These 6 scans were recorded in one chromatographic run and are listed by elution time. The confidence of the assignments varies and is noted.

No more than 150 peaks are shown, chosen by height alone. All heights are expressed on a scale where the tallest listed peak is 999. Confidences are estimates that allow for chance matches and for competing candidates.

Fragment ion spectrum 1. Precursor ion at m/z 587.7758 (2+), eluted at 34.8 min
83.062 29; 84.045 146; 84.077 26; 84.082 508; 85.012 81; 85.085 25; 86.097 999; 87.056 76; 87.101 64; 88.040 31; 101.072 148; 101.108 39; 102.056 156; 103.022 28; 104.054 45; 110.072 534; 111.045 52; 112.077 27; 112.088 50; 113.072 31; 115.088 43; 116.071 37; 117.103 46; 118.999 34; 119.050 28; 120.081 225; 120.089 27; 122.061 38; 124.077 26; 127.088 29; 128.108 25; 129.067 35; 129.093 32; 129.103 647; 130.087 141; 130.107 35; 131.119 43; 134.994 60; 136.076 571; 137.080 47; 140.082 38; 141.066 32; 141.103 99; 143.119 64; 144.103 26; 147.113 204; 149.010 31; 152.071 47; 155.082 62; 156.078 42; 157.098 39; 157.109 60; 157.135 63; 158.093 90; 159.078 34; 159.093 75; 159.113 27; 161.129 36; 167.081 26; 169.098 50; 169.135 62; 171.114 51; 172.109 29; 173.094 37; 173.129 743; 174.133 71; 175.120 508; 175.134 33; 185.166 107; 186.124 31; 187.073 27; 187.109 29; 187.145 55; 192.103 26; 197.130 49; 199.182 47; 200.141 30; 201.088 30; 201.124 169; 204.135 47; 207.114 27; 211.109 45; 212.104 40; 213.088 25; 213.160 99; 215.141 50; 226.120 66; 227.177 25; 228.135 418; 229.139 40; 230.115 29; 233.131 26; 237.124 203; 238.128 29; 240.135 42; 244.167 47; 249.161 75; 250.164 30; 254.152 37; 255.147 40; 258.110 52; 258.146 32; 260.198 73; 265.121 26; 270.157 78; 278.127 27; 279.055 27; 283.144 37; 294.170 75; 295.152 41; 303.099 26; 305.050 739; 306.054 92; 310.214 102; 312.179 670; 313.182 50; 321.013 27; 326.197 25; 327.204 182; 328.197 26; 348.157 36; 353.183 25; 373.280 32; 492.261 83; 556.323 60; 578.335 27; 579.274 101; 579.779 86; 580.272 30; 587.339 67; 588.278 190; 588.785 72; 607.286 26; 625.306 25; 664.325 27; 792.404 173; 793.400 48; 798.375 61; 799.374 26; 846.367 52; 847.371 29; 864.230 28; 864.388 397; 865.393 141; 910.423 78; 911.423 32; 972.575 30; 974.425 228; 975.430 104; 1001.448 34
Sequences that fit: unidentified

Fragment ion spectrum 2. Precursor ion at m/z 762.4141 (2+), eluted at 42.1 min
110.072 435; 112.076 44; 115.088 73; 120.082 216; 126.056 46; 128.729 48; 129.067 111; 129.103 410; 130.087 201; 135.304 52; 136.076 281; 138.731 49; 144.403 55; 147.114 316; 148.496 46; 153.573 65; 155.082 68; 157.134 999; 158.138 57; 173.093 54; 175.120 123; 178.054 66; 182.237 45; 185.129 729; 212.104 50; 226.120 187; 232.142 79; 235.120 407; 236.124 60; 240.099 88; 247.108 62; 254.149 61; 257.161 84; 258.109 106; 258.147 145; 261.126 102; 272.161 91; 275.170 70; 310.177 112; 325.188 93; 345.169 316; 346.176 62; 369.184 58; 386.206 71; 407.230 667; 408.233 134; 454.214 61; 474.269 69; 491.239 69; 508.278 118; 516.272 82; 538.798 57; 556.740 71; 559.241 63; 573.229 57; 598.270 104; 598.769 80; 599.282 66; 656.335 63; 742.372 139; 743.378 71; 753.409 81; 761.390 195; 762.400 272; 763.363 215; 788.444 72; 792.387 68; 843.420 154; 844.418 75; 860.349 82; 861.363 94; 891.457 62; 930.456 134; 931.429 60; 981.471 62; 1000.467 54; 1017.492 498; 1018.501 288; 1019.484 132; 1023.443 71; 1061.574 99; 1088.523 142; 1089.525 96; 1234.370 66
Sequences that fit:
1. HPQVGLVGFNAQQK selected as M+1 (confidence 0.99)
Share of listed intensity explained: 29%; Order not shown by the fragments: H1-P2, Q3-V4, G5-L6, F9-N10, A11-Q12
Ions assigned: 110.072 (H immonium); 129.103 (y1-18); 235.120 (b2); 345.169 (b3-18); 147.114 (y1); 120.082 (F immonium); 130.087 (y1-17); 258.147 (y2-17); 1061.574 (y10); 325.188 (internal PQV); 257.161 (y2-18); 516.272 (b10-18(2+)); 753.409 (p-17(2+)); 788.444 (b8); 386.206 (y3-17); 275.170 (y2); 474.269 (y4); 792.387 (y7); 891.457 (y8); 346.176 (b3-18 M+1); 236.124 (b2 M+1)

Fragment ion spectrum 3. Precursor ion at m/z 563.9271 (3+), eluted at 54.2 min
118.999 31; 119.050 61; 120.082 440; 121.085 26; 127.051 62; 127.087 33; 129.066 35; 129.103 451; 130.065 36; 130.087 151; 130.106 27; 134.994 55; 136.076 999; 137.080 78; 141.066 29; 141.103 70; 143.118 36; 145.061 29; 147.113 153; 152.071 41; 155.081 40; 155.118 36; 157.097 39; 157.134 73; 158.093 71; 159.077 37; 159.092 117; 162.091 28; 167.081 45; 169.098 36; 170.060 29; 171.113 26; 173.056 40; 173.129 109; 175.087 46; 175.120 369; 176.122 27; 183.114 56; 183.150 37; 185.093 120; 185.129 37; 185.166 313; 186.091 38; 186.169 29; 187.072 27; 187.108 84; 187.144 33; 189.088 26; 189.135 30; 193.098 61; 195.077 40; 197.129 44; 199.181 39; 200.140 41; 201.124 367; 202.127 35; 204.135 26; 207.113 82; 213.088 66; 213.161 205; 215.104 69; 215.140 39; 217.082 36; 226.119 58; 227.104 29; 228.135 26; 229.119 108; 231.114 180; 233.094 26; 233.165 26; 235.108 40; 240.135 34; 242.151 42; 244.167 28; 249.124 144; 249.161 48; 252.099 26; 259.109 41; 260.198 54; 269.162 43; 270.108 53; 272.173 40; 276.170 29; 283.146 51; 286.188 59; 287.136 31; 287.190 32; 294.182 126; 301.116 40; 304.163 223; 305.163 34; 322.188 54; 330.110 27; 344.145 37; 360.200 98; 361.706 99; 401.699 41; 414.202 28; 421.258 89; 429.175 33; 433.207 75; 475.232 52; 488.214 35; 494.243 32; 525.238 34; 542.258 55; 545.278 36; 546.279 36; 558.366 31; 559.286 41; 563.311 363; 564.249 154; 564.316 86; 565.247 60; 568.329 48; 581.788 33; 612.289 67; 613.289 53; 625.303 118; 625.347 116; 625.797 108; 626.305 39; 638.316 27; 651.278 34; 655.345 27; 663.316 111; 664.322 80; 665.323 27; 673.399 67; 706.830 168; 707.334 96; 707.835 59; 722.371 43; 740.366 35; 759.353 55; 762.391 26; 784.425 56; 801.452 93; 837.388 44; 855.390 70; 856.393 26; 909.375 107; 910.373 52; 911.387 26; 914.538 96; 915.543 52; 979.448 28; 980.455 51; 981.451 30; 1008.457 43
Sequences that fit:
1. EFYSERDVVMEER selected as M+1 (confidence 0.99)
Share of listed intensity explained: 30%; Order not shown by the fragments: E1-F2, E5-D7, V9-M10
Ions assigned: 136.076 (Y immonium); 120.082 (F immonium); 175.120 (y1); 304.163 (y2); 706.830 (y11(2+)); 249.124 (a2); 625.303 (y10(2+)); 663.316 (y5); 909.375 (b7-18); 707.334 (y11(2+) M+1); 664.322 (y5 M+1); 137.080 (Y immonium M+1); 433.207 (y3); 158.093 (y1-17); 707.835 (y11(2+) M+2); 910.373 (b7-18 M+1); 259.109 (b2-18); 488.214 (internal SERD); 305.163 (y2 M+1); 581.788 (y9(2+)); 287.136 (y2-17); 665.323 (y5 M+2); 176.122 (y1 M+1); 762.391 (y6); 121.085 (F immonium M+1)

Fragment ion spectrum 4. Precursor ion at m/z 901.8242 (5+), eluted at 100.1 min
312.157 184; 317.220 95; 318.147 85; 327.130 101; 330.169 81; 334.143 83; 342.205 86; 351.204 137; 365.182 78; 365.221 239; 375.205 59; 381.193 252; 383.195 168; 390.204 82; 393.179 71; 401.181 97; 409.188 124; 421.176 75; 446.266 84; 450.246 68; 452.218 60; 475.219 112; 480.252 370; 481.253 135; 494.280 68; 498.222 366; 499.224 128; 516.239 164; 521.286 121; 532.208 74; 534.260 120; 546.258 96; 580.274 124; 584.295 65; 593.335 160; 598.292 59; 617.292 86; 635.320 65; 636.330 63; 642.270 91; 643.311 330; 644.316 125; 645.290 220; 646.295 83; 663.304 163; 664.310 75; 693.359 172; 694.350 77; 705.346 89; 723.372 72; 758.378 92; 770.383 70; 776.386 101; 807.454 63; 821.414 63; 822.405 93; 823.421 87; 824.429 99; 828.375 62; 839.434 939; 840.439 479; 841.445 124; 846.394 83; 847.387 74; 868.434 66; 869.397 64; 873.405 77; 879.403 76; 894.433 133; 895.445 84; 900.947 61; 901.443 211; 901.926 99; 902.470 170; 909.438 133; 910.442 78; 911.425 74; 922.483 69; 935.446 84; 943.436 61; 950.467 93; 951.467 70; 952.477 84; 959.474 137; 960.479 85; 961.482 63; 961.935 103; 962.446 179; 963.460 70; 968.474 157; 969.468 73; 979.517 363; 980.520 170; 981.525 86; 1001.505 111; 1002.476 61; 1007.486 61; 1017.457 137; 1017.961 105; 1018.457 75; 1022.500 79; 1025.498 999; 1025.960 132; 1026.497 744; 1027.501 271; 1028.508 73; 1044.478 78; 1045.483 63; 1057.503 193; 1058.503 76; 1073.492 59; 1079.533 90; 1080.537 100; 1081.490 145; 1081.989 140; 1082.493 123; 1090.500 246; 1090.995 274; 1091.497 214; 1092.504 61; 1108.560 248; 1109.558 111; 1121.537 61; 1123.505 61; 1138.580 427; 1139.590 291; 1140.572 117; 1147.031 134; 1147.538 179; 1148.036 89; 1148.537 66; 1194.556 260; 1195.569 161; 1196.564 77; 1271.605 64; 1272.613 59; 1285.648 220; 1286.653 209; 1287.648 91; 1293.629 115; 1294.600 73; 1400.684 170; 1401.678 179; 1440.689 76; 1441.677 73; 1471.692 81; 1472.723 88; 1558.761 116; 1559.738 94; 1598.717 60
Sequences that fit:
1. LIDSPDNIWYTDDKDKETSQYGTGAPYGTYEGDTIFEVAK selected as M+2 (confidence 0.80)
Ions assigned: 979.517 (y9); 1194.556 (b32(3+)); 1108.560 (y10); 980.520 (y9 M+1); 593.335 (y5); 909.438 (y17(2+)); 1109.558 (y10 M+1); 546.258 (y10-17(2+)); 317.220 (y3); 342.205 (b3); 981.525 (y9 M+2); 446.266 (y4); 1044.478 (b28(3+)); 922.483 (y8); 868.434 (b8); 1271.605 (y11); 807.454 (y7); 1272.613 (y11 M+1)

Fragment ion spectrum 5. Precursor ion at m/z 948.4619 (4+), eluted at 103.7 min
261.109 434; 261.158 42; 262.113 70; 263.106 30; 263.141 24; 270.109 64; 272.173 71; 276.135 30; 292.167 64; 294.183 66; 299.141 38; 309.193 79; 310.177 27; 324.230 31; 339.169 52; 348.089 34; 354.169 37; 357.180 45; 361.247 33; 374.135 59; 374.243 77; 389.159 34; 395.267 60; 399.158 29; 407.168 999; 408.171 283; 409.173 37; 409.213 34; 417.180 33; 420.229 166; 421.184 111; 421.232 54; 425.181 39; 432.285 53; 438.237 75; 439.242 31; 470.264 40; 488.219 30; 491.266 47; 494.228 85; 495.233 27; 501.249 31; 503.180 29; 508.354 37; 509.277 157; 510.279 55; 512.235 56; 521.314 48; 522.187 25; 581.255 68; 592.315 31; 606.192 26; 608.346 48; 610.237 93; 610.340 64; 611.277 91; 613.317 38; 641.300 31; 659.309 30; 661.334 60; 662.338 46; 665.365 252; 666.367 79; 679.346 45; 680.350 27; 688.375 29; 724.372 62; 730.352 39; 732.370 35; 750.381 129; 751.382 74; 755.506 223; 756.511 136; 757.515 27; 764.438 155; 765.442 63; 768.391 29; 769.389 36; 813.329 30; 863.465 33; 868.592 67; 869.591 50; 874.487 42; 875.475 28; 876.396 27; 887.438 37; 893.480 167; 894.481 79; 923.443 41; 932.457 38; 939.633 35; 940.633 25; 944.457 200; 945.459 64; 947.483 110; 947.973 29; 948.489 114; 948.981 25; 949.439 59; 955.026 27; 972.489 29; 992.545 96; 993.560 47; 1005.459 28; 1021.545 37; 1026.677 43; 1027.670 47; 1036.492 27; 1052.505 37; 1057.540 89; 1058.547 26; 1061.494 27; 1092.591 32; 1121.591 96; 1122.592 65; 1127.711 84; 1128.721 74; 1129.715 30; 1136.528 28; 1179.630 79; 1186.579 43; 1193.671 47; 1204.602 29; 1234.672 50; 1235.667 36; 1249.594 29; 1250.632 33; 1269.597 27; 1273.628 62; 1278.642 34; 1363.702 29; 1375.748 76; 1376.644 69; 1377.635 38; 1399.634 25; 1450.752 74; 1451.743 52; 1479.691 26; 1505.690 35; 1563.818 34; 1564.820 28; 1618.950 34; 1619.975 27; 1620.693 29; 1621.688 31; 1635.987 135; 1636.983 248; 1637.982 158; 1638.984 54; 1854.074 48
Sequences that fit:
1. EIEGTFAEC[+57.0215]SEEKEELSEKLSELEVEVGSFGAVK selected as M+2 (confidence 0.90)
Share of listed intensity explained: 18%; Order not shown by the fragments: E1-K19, G31-K34
Ions assigned: 665.365 (y7); 893.480 (y9); 764.438 (y8); 1121.591 (y11); 992.545 (y10); 894.481 (y9 M+1); 666.367 (y7 M+1); 374.243 (y4); 438.237 (y9-18(2+)); 1450.752 (y14); 1122.592 (y11 M+1); 765.442 (y8 M+1); 512.235 (b5-18); 1234.672 (y12); 608.346 (y6); 521.314 (y5); 261.158 (y5(2+)); 730.352 (b7-18); 354.169 (b3-18); 1235.667 (y12 M+1); 1563.818 (y15); 659.309 (b6-18); 1363.702 (y13); 1564.820 (y15 M+1); 875.475 (y9-18)

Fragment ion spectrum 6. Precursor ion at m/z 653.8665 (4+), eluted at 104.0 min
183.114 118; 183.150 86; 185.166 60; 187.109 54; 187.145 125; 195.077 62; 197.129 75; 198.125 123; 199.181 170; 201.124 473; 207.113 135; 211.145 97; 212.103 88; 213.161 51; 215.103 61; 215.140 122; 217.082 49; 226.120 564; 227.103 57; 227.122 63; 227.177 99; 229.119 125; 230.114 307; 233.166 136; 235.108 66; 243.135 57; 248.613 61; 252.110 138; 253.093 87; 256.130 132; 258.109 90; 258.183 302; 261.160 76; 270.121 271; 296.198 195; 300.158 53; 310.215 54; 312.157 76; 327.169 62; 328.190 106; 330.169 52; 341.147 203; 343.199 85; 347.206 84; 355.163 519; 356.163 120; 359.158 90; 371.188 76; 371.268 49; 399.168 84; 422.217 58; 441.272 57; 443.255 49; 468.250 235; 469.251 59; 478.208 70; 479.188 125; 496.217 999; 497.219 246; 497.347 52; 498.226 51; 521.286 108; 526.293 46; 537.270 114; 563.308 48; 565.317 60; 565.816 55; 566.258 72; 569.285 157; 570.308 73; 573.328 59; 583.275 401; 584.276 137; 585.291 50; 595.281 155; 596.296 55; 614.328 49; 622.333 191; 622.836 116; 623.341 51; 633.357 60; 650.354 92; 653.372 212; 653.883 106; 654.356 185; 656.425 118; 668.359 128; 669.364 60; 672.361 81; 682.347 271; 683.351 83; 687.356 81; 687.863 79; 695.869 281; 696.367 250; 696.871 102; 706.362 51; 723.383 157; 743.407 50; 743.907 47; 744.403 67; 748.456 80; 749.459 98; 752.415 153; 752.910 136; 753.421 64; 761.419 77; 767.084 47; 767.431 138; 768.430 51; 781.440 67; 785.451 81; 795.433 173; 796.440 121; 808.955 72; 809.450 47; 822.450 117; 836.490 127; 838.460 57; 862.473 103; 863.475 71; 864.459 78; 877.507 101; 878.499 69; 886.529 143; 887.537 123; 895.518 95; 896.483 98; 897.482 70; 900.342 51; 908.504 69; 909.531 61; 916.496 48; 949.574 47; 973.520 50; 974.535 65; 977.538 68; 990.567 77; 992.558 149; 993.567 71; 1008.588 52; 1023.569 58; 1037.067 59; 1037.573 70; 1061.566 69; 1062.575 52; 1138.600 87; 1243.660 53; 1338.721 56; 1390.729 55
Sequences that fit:
1. ISIPQEIDVLLFGGHGLVKVPENH selected as M+1 (confidence 0.99)
Share of listed intensity explained: 50%; Order not shown by the fragments: I1-S2, I3-Q5, G16-L17, N23-H24
Ions assigned: 496.217 (y4); 355.163 (internal PQE); 201.124 (b2); 583.275 (internal PQEID); 695.869 (y13(2+)); 270.121 (y2); 682.347 (internal PQEIDV); 696.367 (y13(2+) M+1); 497.219 (y4 M+1); 468.250 (internal IPQE); 341.147 (internal PEN); 296.198 (b3-18); 622.333 (y12(2+)); 723.383 (y6); 595.281 (y5); 752.415 (y14(2+)); 992.558 (y9); 252.110 (y2-18); 584.276 (internal PQEID M+1); 752.910 (y14(2+) M+1); 668.359 (b6); 479.188 (y4-17); 356.163 (internal PQE M+1); 183.114 (b2-18); 822.450 (y7); 622.836 (y12(2+) M+1); 328.190 (internal IDV); 696.871 (y13(2+) M+2); 896.483 (b8); 650.354 (b6-18); 253.093 (y2-17); 399.168 (y3); 683.351 (internal PQEIDV M+1); 687.356 (y13-17(2+)); 687.863 (y13-17(2+) M+1); 808.955 (y15(2+)); 993.567 (y9 M+1); 1037.573 (y19(2+) M+1); 897.482 (b8 M+1); 478.208 (y4-18); 977.538 (b9-18); 744.403 (y14-18(2+) M+2); 781.440 (b7); 974.535 (y9-18); 248.613 (y4(2+)); 669.364 (b6 M+1); 565.317 (y10(2+)); 469.251 (internal IPQE M+1); 1037.067 (y19(2+)); 441.272 (internal IDVL); 1390.729 (y13); 565.816 (y10(2+) M+1); 1243.660 (y12); 706.362 (y6-17); 623.341 (y12(2+) M+2); 498.226 (y4 M+2); 743.407 (y14-18(2+)); 809.450 (y15(2+) M+1); 743.907 (y14-18(2+) M+1)

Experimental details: Organisms in this study: Candidatus Kuenenia stuttgartensis and Candidatus Brocadia sapporoensis. Bead-beating lysis, TCA precipitation, reduction/alkylation, trypsin digestion, HLB desalting, optional ZIC glycopeptide enrichment or in-gel digestion; nanoLC C18 on Q Exactive Plus, DDA top10 (MS2 17K or 140K resolution). Sample conditions: material: enrichment culture biomass. Protein cleavage by trypsin. Note that fragmentation was by HCD.